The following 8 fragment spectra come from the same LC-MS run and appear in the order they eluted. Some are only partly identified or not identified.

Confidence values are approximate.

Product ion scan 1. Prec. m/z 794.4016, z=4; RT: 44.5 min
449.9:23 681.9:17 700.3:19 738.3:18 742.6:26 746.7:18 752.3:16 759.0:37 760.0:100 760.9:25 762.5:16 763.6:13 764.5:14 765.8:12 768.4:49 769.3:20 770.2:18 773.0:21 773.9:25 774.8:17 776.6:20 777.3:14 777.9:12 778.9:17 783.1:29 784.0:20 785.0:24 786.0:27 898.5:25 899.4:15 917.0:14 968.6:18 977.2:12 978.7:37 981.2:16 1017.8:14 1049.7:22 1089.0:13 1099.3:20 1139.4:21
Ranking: not identified

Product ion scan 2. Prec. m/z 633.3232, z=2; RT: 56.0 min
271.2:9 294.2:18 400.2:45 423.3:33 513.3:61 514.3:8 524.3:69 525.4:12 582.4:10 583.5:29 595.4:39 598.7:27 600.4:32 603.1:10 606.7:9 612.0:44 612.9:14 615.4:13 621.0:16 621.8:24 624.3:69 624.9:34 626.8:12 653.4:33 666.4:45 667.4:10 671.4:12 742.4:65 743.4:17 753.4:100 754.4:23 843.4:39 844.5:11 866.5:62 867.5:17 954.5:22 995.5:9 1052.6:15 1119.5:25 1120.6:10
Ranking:
1. (carb)-GLGEISAATEFK | high
Modified residues: carbamylation on the N-terminus; Calculated monoisotopic mass: 1264.6299 Da; Matched intensity: 82%; Bond coverage: 11 of 11
Identified fragments: 271.2 -> b3+ | 294.2 -> y2+ | 400.2 -> b4+ | 423.3 -> y3+ | 513.3 -> b5+ | 514.3 -> b5+ 13C | 524.3 -> y4+ | 525.4 -> y4+ 13C | 582.4 -> b6-H2O+ | 583.5 -> y11++ | 595.4 -> y5+ | 600.4 -> b6+ | 624.3 -> precursor-H2O++ | 653.4 -> b7-H2O+ | 666.4 -> y6+ | 667.4 -> y6+ 13C | 671.4 -> b7+ | 742.4 -> b8+ | 743.4 -> b8+ 13C | 753.4 -> y7+ | 754.4 -> y7+ 13C | 843.4 -> b9+ | 844.5 -> b9+ 13C | 866.5 -> y8+ | 867.5 -> y8+ 13C | 954.5 -> b10-H2O+ | 995.5 -> y9+ | 1052.6 -> y10+ | 1119.5 -> b11+ | 1120.6 -> b11+ 13C

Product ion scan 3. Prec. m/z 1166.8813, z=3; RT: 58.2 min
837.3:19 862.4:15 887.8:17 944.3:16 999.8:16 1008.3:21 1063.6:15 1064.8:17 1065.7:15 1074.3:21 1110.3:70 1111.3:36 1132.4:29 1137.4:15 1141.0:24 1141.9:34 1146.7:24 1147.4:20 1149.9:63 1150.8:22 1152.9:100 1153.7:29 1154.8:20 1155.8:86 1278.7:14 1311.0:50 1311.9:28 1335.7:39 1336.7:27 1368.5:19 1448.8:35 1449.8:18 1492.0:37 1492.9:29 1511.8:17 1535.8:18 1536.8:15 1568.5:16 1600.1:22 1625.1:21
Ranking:
1. (carb)-KESESC(cam)DC(cam)LQGFQLTHSLGGGTGSGMGTLLISK | moderate
Identified fragments: 837.3 -> y18++ | 862.4 -> y8+ or b7-NH3+ | 887.8 -> y19++ | 944.3 -> y20++ | 1008.3 -> y21++ | 1063.6 -> y11+ | 1110.3 -> y23++ | 1278.7 -> y14+ | 1311.0 -> y26++ | 1335.7 -> y15+ | 1336.7 -> y15+ 13C | 1368.5 -> y27++ | 1448.8 -> y16+ | 1449.8 -> y16+ 13C | 1492.0 -> y29++ | 1535.8 -> y17+ | 1536.8 -> y17+ 13C | 1600.1 -> y31++

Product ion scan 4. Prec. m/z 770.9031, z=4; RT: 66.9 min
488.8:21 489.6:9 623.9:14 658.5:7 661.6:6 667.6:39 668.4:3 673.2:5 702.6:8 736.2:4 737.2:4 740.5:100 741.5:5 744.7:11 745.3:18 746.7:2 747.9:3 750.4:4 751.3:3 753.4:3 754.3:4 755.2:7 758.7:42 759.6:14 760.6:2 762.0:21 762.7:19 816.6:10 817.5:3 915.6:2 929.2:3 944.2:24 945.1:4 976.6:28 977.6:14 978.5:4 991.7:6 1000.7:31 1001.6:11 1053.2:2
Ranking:
1. (cam)-HLEGLSEEAIMELNLPTGIPIVYELDK | very low
2. HLEGLSEEAIM(cam)ELNLPTGIPIVYELDK | very low
Same sequence; the site is what is uncertain.
Identified fragments for the leading candidate: 488.8 -> y8++ | 667.6 -> y5+ | 668.4 -> y5+ 13C | 976.6 -> y8+ | 977.6 -> y8+ 13C | 1053.2 -> b19++

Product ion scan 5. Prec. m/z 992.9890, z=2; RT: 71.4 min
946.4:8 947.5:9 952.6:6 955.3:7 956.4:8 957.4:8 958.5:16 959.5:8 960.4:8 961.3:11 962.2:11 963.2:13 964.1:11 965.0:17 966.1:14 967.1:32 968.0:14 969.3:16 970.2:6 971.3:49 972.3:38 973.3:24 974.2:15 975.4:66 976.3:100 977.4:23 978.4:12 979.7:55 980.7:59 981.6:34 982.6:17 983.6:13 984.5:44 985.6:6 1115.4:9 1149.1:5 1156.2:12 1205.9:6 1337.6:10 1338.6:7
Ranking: none found

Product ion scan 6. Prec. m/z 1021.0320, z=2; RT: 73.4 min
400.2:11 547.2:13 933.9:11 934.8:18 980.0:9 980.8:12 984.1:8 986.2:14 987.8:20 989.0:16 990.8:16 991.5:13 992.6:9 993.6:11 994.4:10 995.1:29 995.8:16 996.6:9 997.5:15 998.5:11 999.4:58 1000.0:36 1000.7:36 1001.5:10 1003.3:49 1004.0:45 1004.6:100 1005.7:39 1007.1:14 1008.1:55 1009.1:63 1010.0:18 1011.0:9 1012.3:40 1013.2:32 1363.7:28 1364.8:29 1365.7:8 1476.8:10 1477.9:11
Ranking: unassigned

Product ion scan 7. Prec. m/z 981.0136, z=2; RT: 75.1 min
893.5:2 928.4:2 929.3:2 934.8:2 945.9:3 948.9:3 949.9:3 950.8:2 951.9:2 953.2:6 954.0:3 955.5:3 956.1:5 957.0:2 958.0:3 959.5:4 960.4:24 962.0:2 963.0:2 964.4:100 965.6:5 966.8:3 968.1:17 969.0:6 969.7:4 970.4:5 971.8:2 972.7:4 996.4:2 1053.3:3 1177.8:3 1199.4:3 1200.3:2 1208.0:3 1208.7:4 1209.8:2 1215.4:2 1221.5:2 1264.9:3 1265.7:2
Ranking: none found

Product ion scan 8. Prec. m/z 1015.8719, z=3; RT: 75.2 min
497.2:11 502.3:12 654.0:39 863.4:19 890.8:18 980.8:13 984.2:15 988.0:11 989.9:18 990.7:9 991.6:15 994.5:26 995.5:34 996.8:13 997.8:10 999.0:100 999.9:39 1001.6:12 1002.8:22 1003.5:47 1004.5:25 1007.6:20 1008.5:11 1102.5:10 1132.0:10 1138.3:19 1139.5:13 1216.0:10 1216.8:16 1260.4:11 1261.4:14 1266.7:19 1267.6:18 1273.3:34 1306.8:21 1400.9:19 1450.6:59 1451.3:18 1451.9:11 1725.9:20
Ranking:
1. (carb)-AHVTLGC(cam)AADVQPVQTGLDLLDILQQVK | very low
Identified fragments: 502.3 -> y4+ | 890.8 -> y16++ | 1102.5 -> b21++ | 1138.3 -> b11+ | 1139.5 -> b11+ 13C | 1216.0 -> b23++ | 1266.7 -> b12+ | 1267.6 -> b12+ 13C | 1400.9 -> b26++ | 1450.6 -> b27++

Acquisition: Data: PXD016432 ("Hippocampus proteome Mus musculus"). The sample was prepared from Mus musculus. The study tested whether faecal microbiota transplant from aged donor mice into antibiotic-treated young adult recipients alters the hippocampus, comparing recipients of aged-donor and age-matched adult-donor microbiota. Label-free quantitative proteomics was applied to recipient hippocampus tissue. The proteins had been digested by trypsin. Mass spectrometer: Orbitrap Fusion ETD. Fragmentation method: CID. The fragment scans are low resolution (about ±0.5 m/z).